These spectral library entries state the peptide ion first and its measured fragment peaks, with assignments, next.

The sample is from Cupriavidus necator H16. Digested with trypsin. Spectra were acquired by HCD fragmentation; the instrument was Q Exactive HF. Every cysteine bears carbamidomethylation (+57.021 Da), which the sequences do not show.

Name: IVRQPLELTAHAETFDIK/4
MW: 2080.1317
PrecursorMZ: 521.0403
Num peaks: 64
147.11 60 y1
149.04 23
175.12 18
185.16 38 a2
195.08 16
197.13 15
199.18 35
201.12 23
210.09 17
215.14 22
226.12 21
227.18 36
229.12 14
249.16 25 b4^2
260.20 100 y2
262.15 26
281.05 17
283.69 22
297.69 37 b5^2
299.06 75
301.06 31
306.11 15
323.14 28
340.16 27
340.23 58
361.22 27
369.26 15 b3
405.76 20
416.04 25
417.03 19
436.22 23
453.25 23
463.30 71
474.30 80
480.74 28 y8^2
489.28 29
497.32 99 b4
503.29 57
511.31 14
511.81 15
566.79 17 y10^2
586.37 24
587.39 86
623.33 29
624.34 22
646.35 27
656.69 18 y17^3
657.02 24 y17^3 isotope
678.84 18 y12-18^2
687.85 33 y12^2
700.47 96
701.29 15
717.39 49
742.46 24
805.41 21 y7-18
813.52 20
816.46 62
823.42 39 y7
828.53 42
836.50 17 b7
854.94 27
873.37 14
960.48 21 y8
1115.50 20
Posterior probability: 99%

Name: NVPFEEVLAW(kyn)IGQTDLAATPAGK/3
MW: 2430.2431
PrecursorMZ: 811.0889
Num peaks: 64
169.10 15 int(PA)
174.05 5
175.12 5
183.11 8
186.09 7 int(GQ)
186.12 100 a2
191.08 14
204.13 10 y2
214.12 26 b2
217.13 11 int(PF-28)
245.13 10 int(PF)
246.16 6
262.12 13 int(AW(kyn))
270.11 5
275.17 5 y3
276.17 5
312.16 8
354.21 6 y4-18
358.16 5 int(EEV)
369.18 45
372.22 85 y4
374.17 22 int(PFE)
375.20 6 int(LAW(kyn))
454.27 6
473.27 26 y5
482.26 6
503.21 37 int(PFEE)
515.25 5
539.28 6
544.31 26 y6
574.29 7
587.35 6
602.28 39 int(PFEEV)
615.35 34 y7
658.39 14
667.34 8
715.37 37 int(PFEEVL)
728.43 21 y8
731.40 5
738.38 16
740.36 5
771.47 16
786.40 35
803.43 10
815.39 12 b7
843.46 26 y9
884.56 16
928.48 9 b8
944.50 38 y10
955.59 21
976.48 29
999.51 11 b9
1072.56 13 y11
1083.65 10
1089.56 10
1111.57 12 y12-18
1112.57 13 y12-17
1129.58 77 y12
1140.67 40
1242.67 14 y13
1310.78 5
1432.75 10 y14
1503.78 9 y15
1616.86 7 y16
Posterior probability: 90%

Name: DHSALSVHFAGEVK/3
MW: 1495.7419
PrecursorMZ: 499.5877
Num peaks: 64
110.07 100 imm(H)
120.08 22 imm(F)
129.10 38 y1-18
130.09 27 y1-17
136.08 17
143.12 8
147.11 42 y1
157.13 6
159.08 8 int(SA)
166.06 6
171.11 7
175.12 10
183.11 6 int(LS-18)
183.15 9
199.18 14
200.14 7
201.12 6 int(LS)
211.44 8
215.14 9
225.10 21 a2
236.07 13
237.13 6 int(VH)
243.13 9
246.18 35 y2
253.09 65 b2
254.15 6
288.20 16
340.13 8 b3
341.18 6
371.16 10
377.70 6
382.21 10
386.20 8
386.71 19
393.15 6 b4-18
394.21 20 y7^2
405.18 7 int(FAGE)
411.16 8 b4
424.21 16 b8^2
432.25 7 y4
461.25 9 y13^3
481.28 12
487.91 6
493.59 11 precursor-18^3
497.74 7 b9^2
503.28 17 y5
506.28 6
524.25 11 b5
542.24 8
561.77 9 b11^2
593.27 12 b6-18
611.28 6 b6
617.29 8 b12-18^2
622.84 15 y12^2
626.29 13 b12^2
635.35 6
641.30 6
650.35 35 y6
692.34 18 b7-18
710.35 6 b7
717.38 8
787.41 15 y7
973.51 7 y9
999.49 7
Posterior probability: 99%